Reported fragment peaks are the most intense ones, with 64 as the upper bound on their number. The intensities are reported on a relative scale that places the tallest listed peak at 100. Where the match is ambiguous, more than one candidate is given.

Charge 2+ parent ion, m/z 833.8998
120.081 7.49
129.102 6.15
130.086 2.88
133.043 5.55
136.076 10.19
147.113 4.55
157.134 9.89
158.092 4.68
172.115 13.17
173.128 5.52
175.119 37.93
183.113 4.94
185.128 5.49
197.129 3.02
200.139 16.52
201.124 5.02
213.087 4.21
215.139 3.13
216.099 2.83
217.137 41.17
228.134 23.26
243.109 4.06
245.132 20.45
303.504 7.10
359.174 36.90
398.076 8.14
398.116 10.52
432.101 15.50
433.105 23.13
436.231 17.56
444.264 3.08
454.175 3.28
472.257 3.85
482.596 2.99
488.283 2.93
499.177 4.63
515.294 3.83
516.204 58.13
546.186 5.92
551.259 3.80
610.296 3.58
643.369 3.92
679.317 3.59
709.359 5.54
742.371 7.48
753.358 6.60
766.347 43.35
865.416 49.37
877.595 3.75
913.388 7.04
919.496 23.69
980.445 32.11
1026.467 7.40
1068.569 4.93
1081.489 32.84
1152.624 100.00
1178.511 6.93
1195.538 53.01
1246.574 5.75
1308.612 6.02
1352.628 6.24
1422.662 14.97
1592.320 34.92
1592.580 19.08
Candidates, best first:
1. MINLNTDVSQDNFR [99%]
Error: +4.2 ppm
Explained intensity: 49%
Backbone bonds with an ion: 11 of 13
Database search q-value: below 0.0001
Organism: Schistosoma mansoni
Neutral mass: 1665.785 Da
Fragment assignments: 175.119 (y1), 436.231 (y3), 551.259 (y4), 679.317 (y5), 766.347 (y6), 865.416 (y7), 980.445 (y8), 1081.489 (y9), 1195.538 (y10), 1308.612 (y11), 1422.662 (y12), 245.132 (b2), 359.174 (b3), 472.257 (b4), 158.092 (y1-NH3), 1178.511 (y10-NH3), 217.137 (a2), 444.264 (a4), 200.139 (internal IN-CO), 216.099 (internal NT), 228.134 (internal IN), 120.081 (immonium F)

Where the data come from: Sample: Schistosoma mansoni. Sample conditions: material: esophageal fragment; time: adult, 45 days after mouse infection. Proteins were proteolysed with trypsin.